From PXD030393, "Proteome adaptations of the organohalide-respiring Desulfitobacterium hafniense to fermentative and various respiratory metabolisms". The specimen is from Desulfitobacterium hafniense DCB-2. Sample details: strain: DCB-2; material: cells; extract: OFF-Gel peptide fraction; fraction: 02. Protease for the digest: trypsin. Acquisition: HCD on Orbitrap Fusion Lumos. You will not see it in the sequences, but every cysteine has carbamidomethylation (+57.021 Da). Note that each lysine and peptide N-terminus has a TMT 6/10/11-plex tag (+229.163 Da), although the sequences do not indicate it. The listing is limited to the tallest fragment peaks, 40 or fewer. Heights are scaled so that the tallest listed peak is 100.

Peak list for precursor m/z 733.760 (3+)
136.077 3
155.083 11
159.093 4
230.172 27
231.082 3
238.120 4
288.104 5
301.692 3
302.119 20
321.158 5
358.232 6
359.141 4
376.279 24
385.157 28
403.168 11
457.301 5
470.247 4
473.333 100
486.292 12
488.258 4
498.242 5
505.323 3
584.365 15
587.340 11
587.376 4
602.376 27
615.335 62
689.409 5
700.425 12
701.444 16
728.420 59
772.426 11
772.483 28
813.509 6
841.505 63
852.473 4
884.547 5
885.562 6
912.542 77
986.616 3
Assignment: GAQEILAPGM[Oxidation]TIAVEPK
Certainty: confident
PTMs: oxidation on M10 | From protein: Peptidase M24 (Dhaf_2855, B8FXF9) | Organism: Desulfitobacterium hafniense | Measured neutral mass: 2198.258 Da
Fragment annotation:
136.077 3 n/a
155.083 11 internal PG
159.093 4 n/a
230.172 27 cleaved tag
231.082 3 n/a
238.120 4 n/a
288.104 5 n/a
301.692 3 y3^2+
302.119 20 internal PGM[Oxidation]
321.158 5 n/a
358.232 6 b2
359.141 4 n/a
376.279 24 y1
385.157 28 n/a
403.168 11 internal PGM[Oxidation]T
457.301 5 n/a
470.247 4 n/a
473.333 100 y2
486.292 12 b3
488.258 4 n/a
498.242 5 n/a
505.323 3 n/a
584.365 15 y3-H2O
587.340 11 a4
587.376 4 n/a
602.376 27 y3
615.335 62 b4
689.409 5 n/a
700.425 12 a5
701.444 16 y4
728.420 59 b5
772.426 11 n/a
772.483 28 y5
813.509 6 a6
841.505 63 b6
852.473 4 n/a
884.547 5 a7
885.562 6 y6
912.542 77 b7
986.616 3 y7